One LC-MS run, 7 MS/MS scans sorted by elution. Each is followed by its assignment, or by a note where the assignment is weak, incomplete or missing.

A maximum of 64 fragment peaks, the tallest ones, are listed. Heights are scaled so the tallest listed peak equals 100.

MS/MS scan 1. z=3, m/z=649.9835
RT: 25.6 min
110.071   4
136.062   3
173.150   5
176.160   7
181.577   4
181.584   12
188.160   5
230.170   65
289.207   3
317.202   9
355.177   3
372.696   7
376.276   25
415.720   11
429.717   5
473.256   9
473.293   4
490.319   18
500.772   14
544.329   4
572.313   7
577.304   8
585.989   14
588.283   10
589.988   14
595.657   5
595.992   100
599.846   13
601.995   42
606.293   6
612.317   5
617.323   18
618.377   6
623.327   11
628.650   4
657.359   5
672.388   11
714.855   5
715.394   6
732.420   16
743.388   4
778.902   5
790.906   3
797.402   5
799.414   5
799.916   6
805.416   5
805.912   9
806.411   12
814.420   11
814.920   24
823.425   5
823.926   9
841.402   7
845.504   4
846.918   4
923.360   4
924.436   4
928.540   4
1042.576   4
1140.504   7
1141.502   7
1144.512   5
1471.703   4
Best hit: [+229.1629]-SSS[+79.9663]DRNM[+15.9949]INQNK[+229.1629]
Match confidence: 50%
Not ruled out: [+229.1629]-SS[+79.9663]SDRNM[+15.9949]INQNK[+229.1629] (prob. 45%)
Explained peaks (best match):
110.071   4 "none"
136.062   3 "none"
173.150   5 "none"
176.160   7 "none"
181.577   4 "none"
181.584   12 "none"
188.160   5 "none"
230.170   65 "cleaved tag"
289.207   3 "a1"
317.202   9 "b1"
355.177   3 "none"
372.696   7 "b5-H3PO4++"
376.276   25 "y1"
415.720   11 "none"
429.717   5 "b6-H3PO4++"
473.256   9 "b3-H3PO4"
473.293   4 "y2-NH3"
490.319   18 "y2"
500.772   14 "none"
544.329   4 "none"
572.313   7 "none"
577.304   8 "none"
585.989   14 "none"
588.283   10 "b4-H3PO4"
589.988   14 "none"
595.657   5 "none"
595.992   100 "none"
599.846   13 "none"
601.995   42 "none"
606.293   6 "none"
612.317   5 "none"
617.323   18 "prec-H3PO4+++"
618.377   6 "y3"
623.327   11 "y8-NH3++"
628.650   4 "prec-CH4SO+++"
657.359   5 "none"
672.388   11 "none"
714.855   5 "none"
715.394   6 "y4-NH3"
732.420   16 "y4"
743.388   4 "none"
778.902   5 "none"
790.906   3 "none"
797.402   5 "none"
799.414   5 "none"
799.916   6 "none"
805.416   5 "none"
805.912   9 "none"
806.411   12 "none"
814.420   11 "none"
814.920   24 "none"
823.425   5 "none"
823.926   9 "none"
841.402   7 "none"
845.504   4 "y5"
846.918   4 "none"
923.360   4 "none"
924.436   4 "none"
928.540   4 "y6-CH4SO"
1042.576   4 "none"
1140.504   7 "none"
1141.502   7 "none"
1144.512   5 "none"
1471.703   4 "none"

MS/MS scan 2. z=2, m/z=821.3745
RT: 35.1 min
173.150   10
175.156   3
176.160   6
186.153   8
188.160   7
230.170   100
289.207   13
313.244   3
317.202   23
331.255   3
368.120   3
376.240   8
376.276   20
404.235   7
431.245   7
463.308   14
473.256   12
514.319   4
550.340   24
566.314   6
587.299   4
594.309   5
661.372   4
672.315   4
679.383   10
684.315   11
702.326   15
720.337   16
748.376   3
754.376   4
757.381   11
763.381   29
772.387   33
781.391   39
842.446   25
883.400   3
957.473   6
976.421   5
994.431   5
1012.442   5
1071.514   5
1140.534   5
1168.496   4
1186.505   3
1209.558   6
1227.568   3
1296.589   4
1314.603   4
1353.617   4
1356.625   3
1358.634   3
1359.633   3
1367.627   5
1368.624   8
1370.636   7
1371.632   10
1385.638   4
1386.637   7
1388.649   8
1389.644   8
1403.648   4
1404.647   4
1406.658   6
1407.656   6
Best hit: [+229.1629]-SSS[+79.9663]NDYESSK[+229.1629]
Match confidence: 99%
Explained peaks:
173.150   10 "none"
175.156   3 "none"
176.160   6 "none"
186.153   8 "none"
188.160   7 "none"
230.170   100 "cleaved tag"
289.207   13 "a1"
313.244   3 "none"
317.202   23 "b1"
331.255   3 "none"
368.120   3 "none"
376.240   8 "a2"
376.276   20 "y1"
404.235   7 "b2"
431.245   7 "none"
463.308   14 "y2"
473.256   12 "b3-H3PO4"
514.319   4 "none"
550.340   24 "y3"
566.314   6 "none"
587.299   4 "b4-H3PO4"
594.309   5 "none"
661.372   4 "y4-H2O"
672.315   4 "none"
679.383   10 "y4"
684.315   11 "none"
702.326   15 "b5-H3PO4"
720.337   16 "none"
748.376   3 "none"
754.376   4 "none"
757.381   11 "none"
763.381   29 "none"
772.387   33 "prec-H3PO4++"
781.391   39 "none"
842.446   25 "y5"
883.400   3 "none"
957.473   6 "y6"
976.421   5 "none"
994.431   5 "b7-H3PO4"
1012.442   5 "none"
1071.514   5 "y7"
1140.534   5 "y8-H3PO4"
1168.496   4 "b9-H3PO4"
1186.505   3 "none"
1209.558   6 "none"
1227.568   3 "y9-H3PO4"
1296.589   4 "none"
1314.603   4 "none"
1353.617   4 "none"
1356.625   3 "none"
1358.634   3 "none"
1359.633   3 "none"
1367.627   5 "none"
1368.624   8 "none"
1370.636   7 "none"
1371.632   10 "none"
1385.638   4 "none"
1386.637   7 "none"
1388.649   8 "none"
1389.644   8 "none"
1403.648   4 "none"
1404.647   4 "none"
1406.658   6 "none"
1407.656   6 "none"

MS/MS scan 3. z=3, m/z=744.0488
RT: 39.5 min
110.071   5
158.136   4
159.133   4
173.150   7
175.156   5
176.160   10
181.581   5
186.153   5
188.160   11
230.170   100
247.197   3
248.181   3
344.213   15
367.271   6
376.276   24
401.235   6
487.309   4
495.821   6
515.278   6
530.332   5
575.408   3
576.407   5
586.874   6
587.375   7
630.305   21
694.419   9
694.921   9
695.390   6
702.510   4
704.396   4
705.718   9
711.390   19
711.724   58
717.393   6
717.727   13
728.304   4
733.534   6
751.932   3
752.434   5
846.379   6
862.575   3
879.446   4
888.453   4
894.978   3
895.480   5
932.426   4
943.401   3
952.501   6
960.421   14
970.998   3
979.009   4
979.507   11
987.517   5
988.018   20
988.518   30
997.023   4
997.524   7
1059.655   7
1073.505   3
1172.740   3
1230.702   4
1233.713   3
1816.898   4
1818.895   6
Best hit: [+229.1629]-NGNDDTNLS[+79.9663]QEK[+229.1629]K[+229.1629]
Match confidence: 99%
Explained peaks:
110.071   5 "none"
158.136   4 "none"
159.133   4 "none"
173.150   7 "none"
175.156   5 "none"
176.160   10 "none"
181.581   5 "none"
186.153   5 "none"
188.160   11 "none"
230.170   100 "cleaved tag"
247.197   3 "none"
248.181   3 "none"
344.213   15 "b1"
367.271   6 "y2++"
376.276   24 "y1"
401.235   6 "b2"
487.309   4 "y4-NH3++"
495.821   6 "y4++"
515.278   6 "b3"
530.332   5 "y5-H3PO4++"
575.408   3 "none"
576.407   5 "none"
586.874   6 "y6-H3PO4++"
587.375   7 "y6-H3PO4++ isotope"
630.305   21 "b4"
694.419   9 "y8-H3PO4++"
694.921   9 "y8-H3PO4++ isotope"
695.390   6 "none"
702.510   4 "none"
704.396   4 "none"
705.718   9 "none"
711.390   19 "prec-H3PO4+++"
711.724   58 "none"
717.393   6 "none"
717.727   13 "none"
728.304   4 "b5-NH3"
733.534   6 "y2"
751.932   3 "y9-H3PO4++"
752.434   5 "y9-H3PO4++ isotope"
846.379   6 "b6"
862.575   3 "y3"
879.446   4 "none"
888.453   4 "none"
894.978   3 "y12-H3PO4++"
895.480   5 "y12-H3PO4++ isotope"
932.426   4 "a7"
943.401   3 "b7-NH3"
952.501   6 "none"
960.421   14 "b7"
970.998   3 "none"
979.009   4 "none"
979.507   11 "none"
987.517   5 "none"
988.018   20 "none"
988.518   30 "none"
997.023   4 "none"
997.524   7 "none"
1059.655   7 "y5-H3PO4"
1073.505   3 "b8"
1172.740   3 "y6-H3PO4"
1230.702   4 "none"
1233.713   3 "none"
1816.898   4 "none"
1818.895   6 "none"

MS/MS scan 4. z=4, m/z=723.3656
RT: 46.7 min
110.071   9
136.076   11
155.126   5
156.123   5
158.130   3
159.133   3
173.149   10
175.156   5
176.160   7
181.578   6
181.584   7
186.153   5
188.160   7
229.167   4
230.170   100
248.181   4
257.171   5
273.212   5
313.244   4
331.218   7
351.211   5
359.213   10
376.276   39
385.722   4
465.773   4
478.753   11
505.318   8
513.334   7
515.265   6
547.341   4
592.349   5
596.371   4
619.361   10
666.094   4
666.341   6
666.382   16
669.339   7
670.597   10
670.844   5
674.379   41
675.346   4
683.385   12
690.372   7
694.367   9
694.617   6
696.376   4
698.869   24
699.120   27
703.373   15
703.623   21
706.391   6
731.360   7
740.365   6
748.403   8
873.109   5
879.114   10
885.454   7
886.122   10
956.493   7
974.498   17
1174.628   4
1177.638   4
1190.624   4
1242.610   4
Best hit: [+229.1629]-ESS[+79.9663]EETK[+229.1629]DDK[+229.1629]PEENEK[+229.1629]
Match confidence: 45%
Not ruled out: [+229.1629]-ES[+79.9663]SEETK[+229.1629]DDK[+229.1629]PEENEK[+229.1629] (prob. 35%); [+229.1629]-ESSEET[+79.9663]K[+229.1629]DDK[+229.1629]PEENEK[+229.1629] (prob. 15%)
Explained peaks (best match):
110.071   9 "none"
136.076   11 "none"
155.126   5 "none"
156.123   5 "none"
158.130   3 "none"
159.133   3 "none"
173.149   10 "none"
175.156   5 "none"
176.160   7 "none"
181.578   6 "none"
181.584   7 "none"
186.153   5 "none"
188.160   7 "none"
229.167   4 "none"
230.170   100 "cleaved tag"
248.181   4 "none"
257.171   5 "none"
273.212   5 "none"
313.244   4 "none"
331.218   7 "a1"
351.211   5 "none"
359.213   10 "b1"
376.276   39 "y1"
385.722   4 "none"
465.773   4 "none"
478.753   11 "none"
505.318   8 "y2"
513.334   7 "none"
515.265   6 "b3-H3PO4"
547.341   4 "none"
592.349   5 "none"
596.371   4 "none"
619.361   10 "y3"
666.094   4 "none"
666.341   6 "none"
666.382   16 "y7++"
669.339   7 "none"
670.597   10 "none"
670.844   5 "none"
674.379   41 "none"
675.346   4 "none"
683.385   12 "none"
690.372   7 "none"
694.367   9 "none"
694.617   6 "none"
696.376   4 "none"
698.869   24 "prec-H3PO4++++"
699.120   27 "prec-H3PO4++++ isotope"
703.373   15 "none"
703.623   21 "none"
706.391   6 "none"
731.360   7 "b9-H3PO4++"
740.365   6 "none"
748.403   8 "y4"
873.109   5 "none"
879.114   10 "none"
885.454   7 "none"
886.122   10 "none"
956.493   7 "y6-H2O"
974.498   17 "y6"
1174.628   4 "none"
1177.638   4 "none"
1190.624   4 "none"
1242.610   4 "none"

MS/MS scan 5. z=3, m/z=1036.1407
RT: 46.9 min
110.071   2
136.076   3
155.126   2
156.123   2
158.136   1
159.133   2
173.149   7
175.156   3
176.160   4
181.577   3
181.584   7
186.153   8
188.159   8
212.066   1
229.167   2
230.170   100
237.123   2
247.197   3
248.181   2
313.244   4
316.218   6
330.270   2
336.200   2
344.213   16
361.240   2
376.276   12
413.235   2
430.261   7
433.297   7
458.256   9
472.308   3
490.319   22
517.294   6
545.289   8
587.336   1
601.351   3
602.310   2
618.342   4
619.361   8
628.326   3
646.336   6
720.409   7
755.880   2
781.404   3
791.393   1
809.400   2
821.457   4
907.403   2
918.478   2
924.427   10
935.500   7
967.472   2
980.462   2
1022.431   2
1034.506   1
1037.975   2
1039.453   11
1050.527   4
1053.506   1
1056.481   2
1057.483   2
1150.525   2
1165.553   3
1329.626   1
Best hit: [+229.1629]-NNSTYDDK[+229.1629]NS[+79.9663]TYDDNTTEGGK[+229.1629]
Match confidence: 45%
Not ruled out: [+229.1629]-NNSTYDDK[+229.1629]NSTY[+79.9663]DDNTTEGGK[+229.1629] (prob. 30%); [+229.1629]-NNSTYDDK[+229.1629]NST[+79.9663]YDDNTTEGGK[+229.1629] (prob. 25%)
Explained peaks (best match):
110.071   2 "none"
136.076   3 "immonium Y"
155.126   2 "none"
156.123   2 "none"
158.136   1 "none"
159.133   2 "none"
173.149   7 "none"
175.156   3 "none"
176.160   4 "none"
181.577   3 "none"
181.584   7 "none"
186.153   8 "none"
188.159   8 "none"
212.066   1 "none"
229.167   2 "none"
230.170   100 "cleaved tag"
237.123   2 "none"
247.197   3 "none"
248.181   2 "none"
313.244   4 "none"
316.218   6 "a1"
330.270   2 "none"
336.200   2 "none"
344.213   16 "b1"
361.240   2 "none"
376.276   12 "y1"
413.235   2 "none"
430.261   7 "a2"
433.297   7 "y2"
458.256   9 "b2"
472.308   3 "y3-H2O"
490.319   22 "y3"
517.294   6 "a3"
545.289   8 "b3"
587.336   1 "internal DK[+229.1629]N"
601.351   3 "y4-H2O"
602.310   2 "none"
618.342   4 "a4"
619.361   8 "y4"
628.326   3 "b4-H2O"
646.336   6 "b4"
720.409   7 "y5"
755.880   2 "b9++"
781.404   3 "a5"
791.393   1 "b5-H2O"
809.400   2 "b5"
821.457   4 "y6"
907.403   2 "b6-NH3"
918.478   2 "y7-NH3"
924.427   10 "b6"
935.500   7 "y7"
967.472   2 "none"
980.462   2 "none"
1022.431   2 "b7-NH3"
1034.506   1 "none"
1037.975   2 "none"
1039.453   11 "b7"
1050.527   4 "y8"
1053.506   1 "none"
1056.481   2 "none"
1057.483   2 "none"
1150.525   2 "none"
1165.553   3 "y9"
1329.626   1 "none"

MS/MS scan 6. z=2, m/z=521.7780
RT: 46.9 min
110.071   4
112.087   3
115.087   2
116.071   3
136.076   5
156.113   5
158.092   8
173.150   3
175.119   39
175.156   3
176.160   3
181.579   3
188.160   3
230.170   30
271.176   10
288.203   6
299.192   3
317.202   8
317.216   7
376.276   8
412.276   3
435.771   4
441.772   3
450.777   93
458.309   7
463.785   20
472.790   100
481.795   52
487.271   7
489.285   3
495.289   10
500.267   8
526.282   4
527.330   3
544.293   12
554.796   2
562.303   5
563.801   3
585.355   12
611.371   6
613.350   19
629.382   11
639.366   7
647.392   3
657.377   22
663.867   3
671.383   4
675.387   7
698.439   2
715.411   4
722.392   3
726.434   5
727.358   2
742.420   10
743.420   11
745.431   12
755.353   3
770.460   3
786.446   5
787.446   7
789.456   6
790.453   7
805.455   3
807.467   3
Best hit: [+229.1629]-STS[+79.9663]GIIR
Match confidence: 85%
Not ruled out: [+229.1629]-ST[+79.9663]SGIIR (prob. 10%)
Explained peaks (best match):
110.071   4 "none"
112.087   3 "immonium R-NH3"
115.087   2 "none"
116.071   3 "none"
136.076   5 "none"
156.113   5 "none"
158.092   8 "y1-NH3"
173.150   3 "none"
175.119   39 "y1"
175.156   3 "none"
176.160   3 "none"
181.579   3 "none"
188.160   3 "none"
230.170   30 "cleaved tag"
271.176   10 "y2-NH3"
288.203   6 "y2"
299.192   3 "none"
317.202   8 "b1"
317.216   7 "none"
376.276   8 "none"
412.276   3 "none"
435.771   4 "none"
441.772   3 "none"
450.777   93 "none"
458.309   7 "y4"
463.785   20 "none"
472.790   100 "prec-H3PO4++"
481.795   52 "none"
487.271   7 "b3-H3PO4"
489.285   3 "none"
495.289   10 "none"
500.267   8 "none"
526.282   4 "none"
527.330   3 "y5-H3PO4"
544.293   12 "b4-H3PO4"
554.796   2 "none"
562.303   5 "none"
563.801   3 "none"
585.355   12 "none"
611.371   6 "none"
613.350   19 "none"
629.382   11 "none"
639.366   7 "none"
647.392   3 "none"
657.377   22 "b5-H3PO4"
663.867   3 "none"
671.383   4 "none"
675.387   7 "none"
698.439   2 "none"
715.411   4 "none"
722.392   3 "none"
726.434   5 "none"
727.358   2 "a5"
742.420   10 "none"
743.420   11 "none"
745.431   12 "none"
755.353   3 "b5"
770.460   3 "b6-H3PO4"
786.446   5 "none"
787.446   7 "none"
789.456   6 "none"
790.453   7 "none"
805.455   3 "none"
807.467   3 "none"

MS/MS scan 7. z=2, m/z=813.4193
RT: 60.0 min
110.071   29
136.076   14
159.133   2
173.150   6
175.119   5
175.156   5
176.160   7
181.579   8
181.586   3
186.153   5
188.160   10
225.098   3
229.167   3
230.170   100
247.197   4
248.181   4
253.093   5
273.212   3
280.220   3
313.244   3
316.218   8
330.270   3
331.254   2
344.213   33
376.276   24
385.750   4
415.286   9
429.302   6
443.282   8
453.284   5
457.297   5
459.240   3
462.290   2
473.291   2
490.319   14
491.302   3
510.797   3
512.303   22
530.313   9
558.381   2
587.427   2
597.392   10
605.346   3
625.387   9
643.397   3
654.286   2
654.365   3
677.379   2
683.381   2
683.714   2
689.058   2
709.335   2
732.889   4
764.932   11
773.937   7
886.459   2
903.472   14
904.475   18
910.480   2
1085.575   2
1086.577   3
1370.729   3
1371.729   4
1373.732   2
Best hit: [+229.1629]-NVS[+79.9663]IPSNDNK[+229.1629]
Match confidence: 80%
Not ruled out: [+229.1629]-NVSIPS[+79.9663]NDNK[+229.1629] (prob. 15%)
Explained peaks (best match):
110.071   29 "none"
136.076   14 "none"
159.133   2 "none"
173.150   6 "none"
175.119   5 "none"
175.156   5 "none"
176.160   7 "none"
181.579   8 "none"
181.586   3 "none"
186.153   5 "none"
188.160   10 "none"
225.098   3 "none"
229.167   3 "none"
230.170   100 "cleaved tag"
247.197   4 "none"
248.181   4 "none"
253.093   5 "none"
273.212   3 "none"
280.220   3 "none"
313.244   3 "none"
316.218   8 "a1"
330.270   3 "none"
331.254   2 "none"
344.213   33 "b1"
376.276   24 "y1"
385.750   4 "none"
415.286   9 "a2"
429.302   6 "none"
443.282   8 "b2"
453.284   5 "none"
457.297   5 "none"
459.240   3 "none"
462.290   2 "none"
473.291   2 "y2-NH3"
490.319   14 "y2"
491.302   3 "none"
510.797   3 "none"
512.303   22 "b3-H3PO4"
530.313   9 "none"
558.381   2 "none"
587.427   2 "none"
597.392   10 "none"
605.346   3 "y3"
625.387   9 "b4-H3PO4"
643.397   3 "none"
654.286   2 "none"
654.365   3 "none"
677.379   2 "none"
683.381   2 "none"
683.714   2 "none"
689.058   2 "none"
709.335   2 "none"
732.889   4 "none"
764.932   11 "none"
773.937   7 "none"
886.459   2 "none"
903.472   14 "y6"
904.475   18 "none"
910.480   2 "none"
1085.575   2 "y8-H3PO4"
1086.577   3 "y8-H3PO4 isotope"
1370.729   3 "none"
1371.729   4 "none"
1373.732   2 "none"

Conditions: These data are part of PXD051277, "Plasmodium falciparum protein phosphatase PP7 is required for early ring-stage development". Organism(s): Plasmodium falciparum 3D7. Digestion enzyme: trypsin. Run on Orbitrap Eclipse, fragmented with HCD.